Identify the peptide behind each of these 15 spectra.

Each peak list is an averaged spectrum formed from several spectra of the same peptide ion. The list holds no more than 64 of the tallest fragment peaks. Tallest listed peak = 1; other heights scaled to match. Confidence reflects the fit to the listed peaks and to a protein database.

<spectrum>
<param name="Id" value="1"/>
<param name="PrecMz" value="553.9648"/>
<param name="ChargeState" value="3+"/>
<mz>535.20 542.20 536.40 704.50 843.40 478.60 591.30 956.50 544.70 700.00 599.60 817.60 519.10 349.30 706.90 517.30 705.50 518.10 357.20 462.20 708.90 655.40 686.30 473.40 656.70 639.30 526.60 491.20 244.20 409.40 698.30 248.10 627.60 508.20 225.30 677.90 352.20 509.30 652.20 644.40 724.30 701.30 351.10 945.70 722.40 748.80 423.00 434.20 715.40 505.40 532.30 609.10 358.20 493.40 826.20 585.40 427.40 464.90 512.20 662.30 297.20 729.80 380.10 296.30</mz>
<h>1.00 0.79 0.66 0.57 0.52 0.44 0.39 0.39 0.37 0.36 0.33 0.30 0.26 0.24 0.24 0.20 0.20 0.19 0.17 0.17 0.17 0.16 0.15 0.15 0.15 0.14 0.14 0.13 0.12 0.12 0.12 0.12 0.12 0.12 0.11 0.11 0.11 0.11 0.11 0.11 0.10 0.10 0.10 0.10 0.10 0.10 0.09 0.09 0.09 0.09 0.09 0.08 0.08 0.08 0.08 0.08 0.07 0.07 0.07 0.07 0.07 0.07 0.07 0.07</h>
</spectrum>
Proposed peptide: NELSEAAQLLELTTK (confident)
Matched intensity: 54%
Marked peaks: b2 (244.20), y2 (248.10), y5 2+ (296.30), y3 (349.30), b3 (357.20), y7 2+ (409.40), b4-NH3 (427.40), y4 (462.20), y8 2+ (473.40), b9 2+ (478.60), b10 2+ (535.20), y10 2+ (544.70), y5 (591.30), b11 2+ (599.60), y11 2+ (609.10), b6 (644.40), b12 2+ (656.70), y6 (704.50), y6 isotope (705.50), b13 2+ (706.90), y13 2+ (708.90), b7 (715.40), y7 (817.60), b8 (843.40), y8 (945.70), b9 (956.50)

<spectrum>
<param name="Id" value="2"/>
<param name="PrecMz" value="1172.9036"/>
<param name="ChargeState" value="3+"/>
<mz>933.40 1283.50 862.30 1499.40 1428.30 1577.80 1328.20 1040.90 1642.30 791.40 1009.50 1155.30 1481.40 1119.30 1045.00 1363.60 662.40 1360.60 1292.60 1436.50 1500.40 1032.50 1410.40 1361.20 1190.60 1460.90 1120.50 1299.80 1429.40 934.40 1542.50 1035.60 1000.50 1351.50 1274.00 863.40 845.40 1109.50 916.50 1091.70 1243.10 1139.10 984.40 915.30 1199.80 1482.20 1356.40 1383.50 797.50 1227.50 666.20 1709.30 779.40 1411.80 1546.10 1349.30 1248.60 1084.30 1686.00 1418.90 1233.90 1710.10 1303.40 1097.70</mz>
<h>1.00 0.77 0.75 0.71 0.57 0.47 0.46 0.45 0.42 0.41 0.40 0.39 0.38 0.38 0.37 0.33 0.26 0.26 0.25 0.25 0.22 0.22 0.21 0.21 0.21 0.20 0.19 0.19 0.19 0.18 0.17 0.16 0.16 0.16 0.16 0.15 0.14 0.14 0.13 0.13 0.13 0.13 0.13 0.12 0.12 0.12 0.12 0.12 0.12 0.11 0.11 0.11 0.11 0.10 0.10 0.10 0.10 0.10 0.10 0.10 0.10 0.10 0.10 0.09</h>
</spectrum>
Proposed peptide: LISLGLSIDEEEEAPIEEISTESVAAENNAESK (confident)
Matched intensity: 68%
Marked peaks: y6 (662.40), b8-H2O (779.40), y7 (791.40), b8 (797.50), y8 (862.30), y8 isotope (863.40), y9-H2O (915.30), y9 (933.40), y9 isotope (934.40), b18 2+ (984.40), y19 2+ (1009.50), y10 (1032.50), b19 2+ (1040.90), y20 2+ (1045.00), y21 2+ (1109.50), y11 (1119.30), y11 isotope (1120.50), b22-H2O 2+ (1190.60), b22 2+ (1199.80), b23 2+ (1243.10), y12 (1248.60), b24-H2O 2+ (1283.50), b24 2+ (1292.60), y24 2+ (1303.40), b25 2+ (1328.20), y13 (1349.30), y25 2+ (1360.60), b26 2+ (1363.60), b27 2+ (1428.30), y14 (1436.50), y27 2+ (1460.90), b29 2+ (1542.50), y29 2+ (1546.10), b30 2+ (1577.80), b31 2+ (1642.30), b32 2+ (1686.00)

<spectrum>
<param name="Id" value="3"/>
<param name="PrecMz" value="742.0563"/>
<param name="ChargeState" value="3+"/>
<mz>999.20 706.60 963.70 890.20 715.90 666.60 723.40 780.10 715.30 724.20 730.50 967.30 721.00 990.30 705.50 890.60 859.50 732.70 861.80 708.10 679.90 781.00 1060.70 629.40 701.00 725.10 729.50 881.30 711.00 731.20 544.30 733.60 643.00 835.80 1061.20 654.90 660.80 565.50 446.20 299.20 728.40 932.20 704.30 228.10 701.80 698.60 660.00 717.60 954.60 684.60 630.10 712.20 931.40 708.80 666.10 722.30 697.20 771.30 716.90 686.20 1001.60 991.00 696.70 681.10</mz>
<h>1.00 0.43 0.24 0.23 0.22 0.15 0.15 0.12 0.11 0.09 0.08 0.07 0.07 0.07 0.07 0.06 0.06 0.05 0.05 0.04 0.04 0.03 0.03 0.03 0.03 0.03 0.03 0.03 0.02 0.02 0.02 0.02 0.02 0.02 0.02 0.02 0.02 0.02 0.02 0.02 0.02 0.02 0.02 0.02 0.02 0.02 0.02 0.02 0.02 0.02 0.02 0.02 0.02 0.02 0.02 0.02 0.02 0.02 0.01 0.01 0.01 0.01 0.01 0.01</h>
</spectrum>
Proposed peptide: NIAM(ox)GYISTGLHQVGTPAHIK (confident)
Matched intensity: 62%
Marked peaks: y10 2+ (544.30), y18 3+ (643.00), y6 or y19 3+ (666.60), y13 2+ (679.90), y7-H2O (705.50), y7-NH3 (706.60), y14-NH3 2+ (715.30), y7 (723.40), b15 2+ or y15 2+ (780.10), y16 2+ (861.80), y17 2+ (890.20), y18 2+ (963.70), y19 2+ (999.20)

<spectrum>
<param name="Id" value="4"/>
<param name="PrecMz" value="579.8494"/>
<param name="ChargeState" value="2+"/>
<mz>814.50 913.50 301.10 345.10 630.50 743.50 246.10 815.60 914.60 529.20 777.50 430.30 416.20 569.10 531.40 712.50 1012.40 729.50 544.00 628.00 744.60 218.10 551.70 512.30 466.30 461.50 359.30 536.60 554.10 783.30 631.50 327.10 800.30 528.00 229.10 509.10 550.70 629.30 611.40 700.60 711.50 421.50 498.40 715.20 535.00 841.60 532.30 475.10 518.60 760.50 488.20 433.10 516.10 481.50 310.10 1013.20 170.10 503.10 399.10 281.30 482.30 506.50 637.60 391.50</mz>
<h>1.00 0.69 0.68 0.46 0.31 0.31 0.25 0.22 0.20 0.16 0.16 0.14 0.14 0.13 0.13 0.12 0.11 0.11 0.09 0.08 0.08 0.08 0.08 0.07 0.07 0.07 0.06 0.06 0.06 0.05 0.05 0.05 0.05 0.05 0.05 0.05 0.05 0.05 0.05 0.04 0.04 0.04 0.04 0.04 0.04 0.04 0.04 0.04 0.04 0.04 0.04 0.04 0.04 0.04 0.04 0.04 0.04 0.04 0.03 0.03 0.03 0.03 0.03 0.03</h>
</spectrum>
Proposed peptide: NMVAIVTAIVK (confident)
Matched intensity: 64%
Marked peaks: a2 (218.10), b2 or y2 (246.10), b3-H2O (327.10), b3 (345.10), y3 (359.30), b4-NH3 (399.10), b4 (416.20), y4 (430.30), b5-NH3 (512.30), b5 (529.20), y5 (531.40), y5 isotope (532.30), b6-NH3 (611.40), y6 (630.50), y6 isotope (631.50), b7-H2O (711.50), b7-NH3 (712.50), b7 (729.50), y7 (743.50), y7 isotope (744.60), b8-NH3 (783.30), b8 (800.30), y8 (814.50), y8 isotope (815.60), y9 or b9 (913.50), b10 (1012.40)

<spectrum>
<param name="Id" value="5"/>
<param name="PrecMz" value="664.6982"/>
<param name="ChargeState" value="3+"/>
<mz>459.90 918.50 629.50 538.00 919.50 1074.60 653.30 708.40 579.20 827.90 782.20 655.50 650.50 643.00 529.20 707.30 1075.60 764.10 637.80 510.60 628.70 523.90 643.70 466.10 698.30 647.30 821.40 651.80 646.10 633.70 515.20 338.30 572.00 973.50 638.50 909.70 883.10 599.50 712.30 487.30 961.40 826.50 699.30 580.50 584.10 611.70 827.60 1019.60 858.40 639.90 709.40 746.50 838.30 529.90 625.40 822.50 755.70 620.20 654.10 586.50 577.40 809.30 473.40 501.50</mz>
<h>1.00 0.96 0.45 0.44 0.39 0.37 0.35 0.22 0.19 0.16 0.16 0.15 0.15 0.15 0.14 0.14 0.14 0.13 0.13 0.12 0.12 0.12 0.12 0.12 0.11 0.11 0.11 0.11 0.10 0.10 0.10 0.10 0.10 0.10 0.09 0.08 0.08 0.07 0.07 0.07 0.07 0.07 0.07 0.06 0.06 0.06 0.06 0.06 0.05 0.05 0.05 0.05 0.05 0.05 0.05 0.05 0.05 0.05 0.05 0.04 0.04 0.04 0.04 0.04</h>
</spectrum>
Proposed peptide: KIDEILNFTPLEIQYR (confident)
Matched intensity: 58%
Marked peaks: y2 (338.30), y7 2+ (459.90), y3 (466.10), b8 2+ (487.30), y8 2+ (510.60), b9 2+ (538.00), y4 (579.20), b10 2+ (586.50), b11 2+ (643.00), b12 2+ (707.30), y5 (708.40), y5 isotope (709.40), b6 (712.30), b13 2+ (764.10), y6 (821.40), y6 isotope (822.50), b7 (826.50), b14 2+ (827.90), b15 2+ (909.70), y7 (918.50), y7 isotope (919.50), b8 (973.50), y8 (1019.60), b9 (1074.60), b9 isotope (1075.60)

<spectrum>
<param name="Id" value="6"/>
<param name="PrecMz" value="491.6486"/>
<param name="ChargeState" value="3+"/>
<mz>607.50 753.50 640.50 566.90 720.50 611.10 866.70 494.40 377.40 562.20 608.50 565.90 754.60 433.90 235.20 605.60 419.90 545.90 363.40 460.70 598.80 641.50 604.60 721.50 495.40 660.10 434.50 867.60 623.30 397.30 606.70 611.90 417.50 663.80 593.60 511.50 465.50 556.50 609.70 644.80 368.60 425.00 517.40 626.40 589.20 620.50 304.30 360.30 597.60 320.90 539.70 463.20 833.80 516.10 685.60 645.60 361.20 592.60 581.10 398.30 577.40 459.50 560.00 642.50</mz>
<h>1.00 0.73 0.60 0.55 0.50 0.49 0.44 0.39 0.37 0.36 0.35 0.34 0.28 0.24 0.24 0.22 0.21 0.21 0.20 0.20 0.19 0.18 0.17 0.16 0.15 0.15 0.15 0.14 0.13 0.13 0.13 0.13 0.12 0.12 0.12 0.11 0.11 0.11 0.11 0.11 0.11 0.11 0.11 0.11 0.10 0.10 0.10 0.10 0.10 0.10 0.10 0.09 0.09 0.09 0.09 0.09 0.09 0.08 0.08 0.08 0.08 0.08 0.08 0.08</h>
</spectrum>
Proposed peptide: QRLLEIILPHLK (confident)
Matched intensity: 46%
Marked peaks: b5 2+ (320.90), b6 2+ (377.40), y3 (397.30), y7 2+ (417.50), b7 2+ (433.90), y4 (494.40), y4 isotope (495.40), b4 (511.50), y5 (607.50), y5 isotope (608.50), b5 (640.50), b5 isotope (641.50), y6 (720.50), y6 isotope (721.50), b6 (753.50), b6 isotope (754.60), b7 (866.70), b7 isotope (867.60)

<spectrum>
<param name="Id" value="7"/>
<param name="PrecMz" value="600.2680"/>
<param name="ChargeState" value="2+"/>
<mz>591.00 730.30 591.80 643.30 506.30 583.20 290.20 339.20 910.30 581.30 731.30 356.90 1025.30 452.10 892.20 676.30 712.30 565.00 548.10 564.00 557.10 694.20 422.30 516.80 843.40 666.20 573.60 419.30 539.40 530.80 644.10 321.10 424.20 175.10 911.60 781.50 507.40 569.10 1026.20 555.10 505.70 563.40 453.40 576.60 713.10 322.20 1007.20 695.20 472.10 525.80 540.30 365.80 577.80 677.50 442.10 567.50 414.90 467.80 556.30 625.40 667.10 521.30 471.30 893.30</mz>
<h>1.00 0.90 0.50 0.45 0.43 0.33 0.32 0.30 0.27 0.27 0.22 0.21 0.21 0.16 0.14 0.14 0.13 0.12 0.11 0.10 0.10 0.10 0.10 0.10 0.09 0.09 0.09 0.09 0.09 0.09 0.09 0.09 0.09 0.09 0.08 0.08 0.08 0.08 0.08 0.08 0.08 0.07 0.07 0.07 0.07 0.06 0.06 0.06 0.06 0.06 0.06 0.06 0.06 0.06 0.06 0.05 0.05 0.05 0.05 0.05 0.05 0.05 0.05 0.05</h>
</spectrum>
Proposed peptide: Q(pyro)GSTLSHSEDR (confident)
Matched intensity: 61%
Marked peaks: y1 (175.10), y2 (290.20), b4-H2O (339.20), b4 or y6-H2O 2+ (356.90), y6 2+ (365.80), y3 (419.30), y7 2+ (422.30), a5 (442.10), b5-H2O (452.10), y4 (506.30), y4 isotope (507.40), b6 (557.10), precursor-H2O 2+ (591.00), y5 (643.30), b7-H2O (676.30), b7 (694.20), y6-H2O (712.30), y6 (730.30), y6 isotope (731.30), b8 (781.50), y7 (843.40), b9-H2O (892.20), b9 (910.30), b10 (1025.30), b10 isotope (1026.20)

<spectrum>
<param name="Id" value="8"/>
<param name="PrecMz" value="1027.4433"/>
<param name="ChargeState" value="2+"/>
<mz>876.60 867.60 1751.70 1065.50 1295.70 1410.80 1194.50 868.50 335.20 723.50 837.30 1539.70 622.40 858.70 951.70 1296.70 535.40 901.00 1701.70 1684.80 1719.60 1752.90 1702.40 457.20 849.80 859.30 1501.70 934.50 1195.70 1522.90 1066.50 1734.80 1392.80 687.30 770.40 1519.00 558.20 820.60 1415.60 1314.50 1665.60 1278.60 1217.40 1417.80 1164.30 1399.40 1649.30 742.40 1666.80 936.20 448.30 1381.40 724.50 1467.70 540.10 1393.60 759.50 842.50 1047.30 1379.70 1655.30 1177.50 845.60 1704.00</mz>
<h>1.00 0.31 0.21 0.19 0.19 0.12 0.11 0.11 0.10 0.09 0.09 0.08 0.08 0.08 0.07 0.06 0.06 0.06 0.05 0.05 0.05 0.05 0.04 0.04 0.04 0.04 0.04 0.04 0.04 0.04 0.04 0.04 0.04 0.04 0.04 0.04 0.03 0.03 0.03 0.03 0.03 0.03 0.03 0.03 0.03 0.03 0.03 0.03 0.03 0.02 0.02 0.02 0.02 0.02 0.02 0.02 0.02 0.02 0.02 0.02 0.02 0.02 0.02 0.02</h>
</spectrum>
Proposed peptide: NSTPDEDTENNNTSSISTK (confident)
Matched intensity: 73%
Marked peaks: y3 (335.20), y4 (448.30), y5 (535.40), y6 (622.40), y7 (723.50), y7 isotope (724.50), b7-NH3 (742.40), b7 (759.50), y14 2+ (770.40), y8 (837.30), y16-H2O 2+ (867.60), y16 2+ (876.60), y9-NH3 (934.50), y10 (1065.50), y10 isotope (1066.50), y11-NH3 (1177.50), y11 (1194.50), y11 isotope (1195.70), b11 (1217.40), y12-NH3 (1278.60), y12 (1295.70), y12 isotope (1296.70), b12-NH3 (1314.50), y13 (1410.80), b13-NH3 (1415.60), b14-H2O (1501.70), y14 (1539.70), b16-H2O (1701.70), b16 (1719.60), y16-NH3 (1734.80), y16 (1751.70)

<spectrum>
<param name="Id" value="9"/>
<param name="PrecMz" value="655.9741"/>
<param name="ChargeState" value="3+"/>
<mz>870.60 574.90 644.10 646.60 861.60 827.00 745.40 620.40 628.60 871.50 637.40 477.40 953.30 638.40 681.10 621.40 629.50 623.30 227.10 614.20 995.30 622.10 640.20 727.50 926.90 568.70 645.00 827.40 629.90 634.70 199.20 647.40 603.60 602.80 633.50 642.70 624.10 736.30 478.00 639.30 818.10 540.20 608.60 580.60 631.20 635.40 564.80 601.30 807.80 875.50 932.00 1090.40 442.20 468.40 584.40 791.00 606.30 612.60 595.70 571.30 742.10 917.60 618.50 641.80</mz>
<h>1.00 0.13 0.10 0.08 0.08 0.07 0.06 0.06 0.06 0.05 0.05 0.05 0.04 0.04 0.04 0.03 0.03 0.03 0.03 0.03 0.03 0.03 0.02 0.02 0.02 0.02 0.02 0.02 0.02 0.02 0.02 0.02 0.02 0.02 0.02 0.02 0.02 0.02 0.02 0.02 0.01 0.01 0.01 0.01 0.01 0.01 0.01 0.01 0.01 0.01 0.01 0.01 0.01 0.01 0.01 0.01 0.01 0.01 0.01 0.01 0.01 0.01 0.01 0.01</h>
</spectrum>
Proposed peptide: LLSYEDYEPEVGEGHTK (confident)
Matched intensity: 58%
Marked peaks: b2 (227.10), y15-H2O 3+ (574.90), b10 2+ (620.40), y11 2+ (623.30), y6 (628.60), y12 2+ (681.10), y7 (727.50), y13 2+ (745.40), y14 2+ (827.00), y15-H2O 2+ (861.60), y15 2+ (870.60), y16 2+ (926.90)

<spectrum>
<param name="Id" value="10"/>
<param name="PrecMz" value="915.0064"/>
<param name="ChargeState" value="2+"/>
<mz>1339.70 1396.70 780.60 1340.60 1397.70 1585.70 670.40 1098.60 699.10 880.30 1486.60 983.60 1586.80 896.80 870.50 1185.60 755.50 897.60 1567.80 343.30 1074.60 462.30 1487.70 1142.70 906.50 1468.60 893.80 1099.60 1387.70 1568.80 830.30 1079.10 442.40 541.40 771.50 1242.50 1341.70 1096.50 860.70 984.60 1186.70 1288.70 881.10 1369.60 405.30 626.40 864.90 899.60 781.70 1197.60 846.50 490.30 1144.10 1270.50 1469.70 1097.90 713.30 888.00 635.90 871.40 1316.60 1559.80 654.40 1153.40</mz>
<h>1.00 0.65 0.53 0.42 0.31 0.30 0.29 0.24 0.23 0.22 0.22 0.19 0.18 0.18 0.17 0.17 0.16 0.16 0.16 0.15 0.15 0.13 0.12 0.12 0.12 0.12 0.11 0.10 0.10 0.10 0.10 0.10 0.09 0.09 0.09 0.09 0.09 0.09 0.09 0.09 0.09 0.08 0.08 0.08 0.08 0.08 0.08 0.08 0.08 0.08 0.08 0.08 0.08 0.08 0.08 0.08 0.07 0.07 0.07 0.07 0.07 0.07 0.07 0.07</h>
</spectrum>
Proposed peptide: LGVYGPGSDIDTLVVVPK (confident)
Matched intensity: 75%
Marked peaks: y3 (343.30), a4 (405.30), y4 (442.40), a5 (462.30), b5 (490.30), y5 (541.40), b7-H2O (626.40), y6 (654.40), y13 2+ (670.40), y14 2+ (699.10), b8-H2O (713.30), y7 (755.50), y15-H2O 2+ (771.50), y15 2+ (780.60), b9 (846.50), y8 (870.50), y8 isotope (871.40), y9 (983.60), y9 isotope (984.60), b11 (1074.60), y10 (1098.60), y10 isotope (1099.60), y11 (1185.60), y11 isotope (1186.70), b13-H2O (1270.50), b13 (1288.70), y13 (1339.70), y13 isotope (1340.60), b14-H2O (1369.60), b14 (1387.70), y14 (1396.70), y14 isotope (1397.70), b15 (1486.60), b15 isotope (1487.70), y15 (1559.80), b16-H2O (1567.80), b16-H2O isotope (1568.80), b16 (1585.70), b16 isotope (1586.80)

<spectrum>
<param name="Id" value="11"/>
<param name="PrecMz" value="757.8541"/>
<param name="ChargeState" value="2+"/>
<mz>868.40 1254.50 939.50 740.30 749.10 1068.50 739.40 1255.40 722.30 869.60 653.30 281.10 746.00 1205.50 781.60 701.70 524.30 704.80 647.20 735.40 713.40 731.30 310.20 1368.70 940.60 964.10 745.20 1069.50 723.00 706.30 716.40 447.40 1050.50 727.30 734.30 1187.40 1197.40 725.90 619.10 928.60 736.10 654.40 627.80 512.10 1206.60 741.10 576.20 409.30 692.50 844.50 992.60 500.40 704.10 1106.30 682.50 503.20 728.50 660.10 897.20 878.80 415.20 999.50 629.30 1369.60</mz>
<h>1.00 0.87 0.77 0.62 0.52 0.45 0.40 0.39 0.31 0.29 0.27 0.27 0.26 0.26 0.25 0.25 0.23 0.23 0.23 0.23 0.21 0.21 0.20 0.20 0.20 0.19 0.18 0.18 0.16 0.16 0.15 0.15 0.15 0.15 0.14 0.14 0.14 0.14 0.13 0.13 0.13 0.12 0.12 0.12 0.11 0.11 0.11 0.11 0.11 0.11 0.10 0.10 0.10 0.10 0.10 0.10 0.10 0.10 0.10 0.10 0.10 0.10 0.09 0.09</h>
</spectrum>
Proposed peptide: LFGEEASQEDVYK (confident)
Matched intensity: 53%
Marked peaks: y2 (310.20), y3 (409.30), y4 (524.30), b5 (576.20), y11 2+ (627.80), b6-H2O (629.30), b6 (647.20), y5 (653.30), y5 isotope (654.40), b7-H2O (716.40), b7 (734.30), precursor-H2O 2+ (749.10), y7 (868.40), y7 isotope (869.60), y8 (939.50), y8 isotope (940.60), y9-H2O (1050.50), y9 (1068.50), y9 isotope (1069.50), y10 (1197.40), b11 (1205.50), b11 isotope (1206.60), y11 (1254.50), y11 isotope (1255.40), b12 (1368.70), b12 isotope (1369.60)

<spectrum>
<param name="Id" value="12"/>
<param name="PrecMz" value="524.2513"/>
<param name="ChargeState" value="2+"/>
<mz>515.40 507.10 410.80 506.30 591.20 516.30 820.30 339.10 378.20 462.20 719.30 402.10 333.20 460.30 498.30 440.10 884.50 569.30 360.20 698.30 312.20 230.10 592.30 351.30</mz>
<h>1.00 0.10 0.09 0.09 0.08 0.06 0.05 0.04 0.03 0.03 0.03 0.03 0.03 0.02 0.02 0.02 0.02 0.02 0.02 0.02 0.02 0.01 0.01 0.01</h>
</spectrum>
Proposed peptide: QVTQEEGEK (confident)
Matched intensity: 76%
Marked peaks: b3-NH3 (312.20), y3 (333.20), y7 2+ (410.80), b4-NH3 (440.10), y8 2+ (460.30), y4 (462.20), precursor-H2O 2+ (515.40), y5 (591.20), y5 isotope (592.30), b6-NH3 (698.30), y6 (719.30), y7 (820.30)

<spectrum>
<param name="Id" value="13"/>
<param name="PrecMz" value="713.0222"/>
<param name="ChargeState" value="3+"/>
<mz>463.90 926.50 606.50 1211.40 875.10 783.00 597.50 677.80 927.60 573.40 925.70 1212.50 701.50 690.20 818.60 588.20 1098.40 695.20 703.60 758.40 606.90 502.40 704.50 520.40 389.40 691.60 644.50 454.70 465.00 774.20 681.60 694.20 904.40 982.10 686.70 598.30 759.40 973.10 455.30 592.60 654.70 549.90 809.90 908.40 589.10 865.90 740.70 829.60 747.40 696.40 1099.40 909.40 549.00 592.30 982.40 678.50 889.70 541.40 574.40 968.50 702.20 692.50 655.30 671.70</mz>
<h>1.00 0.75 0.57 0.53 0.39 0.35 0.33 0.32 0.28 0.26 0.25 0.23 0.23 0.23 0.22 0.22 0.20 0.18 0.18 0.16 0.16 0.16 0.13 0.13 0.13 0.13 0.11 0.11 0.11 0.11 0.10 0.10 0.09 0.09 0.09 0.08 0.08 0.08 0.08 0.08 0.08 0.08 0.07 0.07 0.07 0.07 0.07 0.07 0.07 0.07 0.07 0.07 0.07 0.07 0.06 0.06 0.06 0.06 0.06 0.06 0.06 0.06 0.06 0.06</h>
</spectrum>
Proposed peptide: NSEIDHTDGELPANAALTLR (confident)
Matched intensity: 65%
Marked peaks: y3 (389.40), y9 2+ (463.90), y4 (502.40), y10 2+ (520.40), b10 2+ (549.90), y5 (573.40), y5 isotope (574.40), b11 2+ (606.50), y6 (644.50), b12 2+ (654.70), b13 2+ (690.20), b14 2+ (747.40), y7 (758.40), y7 isotope (759.40), b15 2+ (783.00), b16 2+ (818.60), y8 (829.60), b17-H2O 2+ (865.90), b17 2+ (875.10), y17 2+ (904.40), b18 2+ (925.70), y9 (926.50), y9 isotope (927.60), y18 2+ (968.50), b19-H2O 2+ (973.10), b19 2+ (982.10), b10 (1098.40), b10 isotope (1099.40), b11 (1211.40), b11 isotope (1212.50)

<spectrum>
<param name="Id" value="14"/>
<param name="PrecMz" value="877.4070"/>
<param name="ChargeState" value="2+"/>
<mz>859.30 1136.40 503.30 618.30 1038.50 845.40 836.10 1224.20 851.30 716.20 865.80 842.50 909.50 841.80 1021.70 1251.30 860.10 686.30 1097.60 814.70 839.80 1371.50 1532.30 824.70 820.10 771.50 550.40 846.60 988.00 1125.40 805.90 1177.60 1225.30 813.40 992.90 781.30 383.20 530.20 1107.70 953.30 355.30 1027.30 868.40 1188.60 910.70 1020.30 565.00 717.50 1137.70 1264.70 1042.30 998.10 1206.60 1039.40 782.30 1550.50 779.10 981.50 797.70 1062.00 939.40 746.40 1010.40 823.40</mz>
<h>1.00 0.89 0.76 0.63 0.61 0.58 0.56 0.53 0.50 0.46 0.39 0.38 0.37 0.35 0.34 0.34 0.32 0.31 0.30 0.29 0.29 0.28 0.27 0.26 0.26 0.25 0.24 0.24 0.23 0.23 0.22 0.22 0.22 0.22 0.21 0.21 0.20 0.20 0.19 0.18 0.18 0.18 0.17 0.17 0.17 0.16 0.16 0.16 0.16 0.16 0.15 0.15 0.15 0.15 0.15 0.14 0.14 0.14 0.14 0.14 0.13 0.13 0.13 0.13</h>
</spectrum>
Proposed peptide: Q(pyro)TGIFWEQYDPTTGK (confident)
Matched intensity: 41%
Marked peaks: b4 (383.20), y5 (503.30), b5 (530.20), y6 (618.30), y11 2+ (686.30), b6 (716.20), y13 2+ (771.50), y7 (781.30), b7 (845.40), b7 isotope (846.60), precursor-H2O 2+ (868.40), y8 (909.50), y9 (1038.50), y9 isotope (1039.40), b9 (1136.40), y10 (1224.20), y10 isotope (1225.30), b10 (1251.30), y11 (1371.50), b13 (1550.50)

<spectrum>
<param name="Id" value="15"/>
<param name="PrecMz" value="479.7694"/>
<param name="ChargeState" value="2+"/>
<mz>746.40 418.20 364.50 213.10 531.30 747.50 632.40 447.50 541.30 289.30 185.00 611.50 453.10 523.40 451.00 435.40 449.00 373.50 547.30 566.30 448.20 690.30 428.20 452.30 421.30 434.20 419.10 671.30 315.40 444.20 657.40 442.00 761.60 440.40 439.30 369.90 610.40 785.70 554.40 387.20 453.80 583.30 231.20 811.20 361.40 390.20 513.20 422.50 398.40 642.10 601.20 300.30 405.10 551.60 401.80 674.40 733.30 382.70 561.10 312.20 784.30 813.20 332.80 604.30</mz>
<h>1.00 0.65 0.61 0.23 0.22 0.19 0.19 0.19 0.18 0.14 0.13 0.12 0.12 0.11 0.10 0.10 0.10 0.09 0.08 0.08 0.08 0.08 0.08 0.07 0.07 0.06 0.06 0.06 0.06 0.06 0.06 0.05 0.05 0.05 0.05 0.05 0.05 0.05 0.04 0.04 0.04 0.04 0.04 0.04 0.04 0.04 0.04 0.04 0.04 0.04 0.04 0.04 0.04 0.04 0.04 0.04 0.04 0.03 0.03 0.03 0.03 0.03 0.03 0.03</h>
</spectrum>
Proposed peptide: LVNTLENR (confident)
Matched intensity: 46%
Marked peaks: b2 (213.10), y2 (289.30), y3 (418.20), y3 isotope (419.10), b4 (428.20), b5-H2O (523.40), y4 (531.30), b5 (541.30), y5 (632.40), y6 (746.40), y6 isotope (747.50)

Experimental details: Sampled organism(s): Schizosaccharomyces pombe. Fragmentation method: CID. Fragment m/z values are accurate only to about 0.5.